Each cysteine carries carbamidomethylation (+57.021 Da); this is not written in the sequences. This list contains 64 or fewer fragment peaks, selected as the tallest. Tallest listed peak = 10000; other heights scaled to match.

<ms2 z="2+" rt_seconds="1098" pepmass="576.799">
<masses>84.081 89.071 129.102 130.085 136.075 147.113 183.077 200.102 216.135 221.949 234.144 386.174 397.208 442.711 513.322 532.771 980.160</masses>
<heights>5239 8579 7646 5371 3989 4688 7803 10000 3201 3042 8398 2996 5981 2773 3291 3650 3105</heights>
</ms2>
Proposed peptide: AQADKELYSK
ID confidence: confident
Modifications: none | Chemical formula: C50H81N13O18 | Matched intensity: 73% | Bonds covered: 4 of 9 | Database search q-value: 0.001 | Species: Streptococcus pneumoniae | Neutral mass: 1151.583 Da
Identified fragments:
84.08 immonium K-NH3
129.10 y(1)-H2O
130.09 y(1)-NH3
136.08 immonium Y
147.11 y(1)
183.08 b(2)-NH3
200.10 b(2)
216.14 y(2)-H2O
234.14 y(2)
397.21 y(3)
532.77 y(9)-NH3(2+)

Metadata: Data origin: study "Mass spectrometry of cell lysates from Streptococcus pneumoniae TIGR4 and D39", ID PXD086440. The study's record names Streptococcus pneumoniae TIGR4 and Streptococcus pneumoniae D39. Filtered lysates separated on Superdex 75 SEC; fractions 4-5 concentrated (10 kDa cutoff), run on 12% SDS-PAGE, Coomassie-stained bands excised and trypsin-digested; LC-MS/MS on Q Exactive HF. Recorded for this sample: strain: D39; genotype: wild type; material: cell lysate; extract: size-exclusion fractions 4-5, >10 kDa, SDS-PAGE band. The protease used was trypsin. Instrument of acquisition: Q Exactive HF.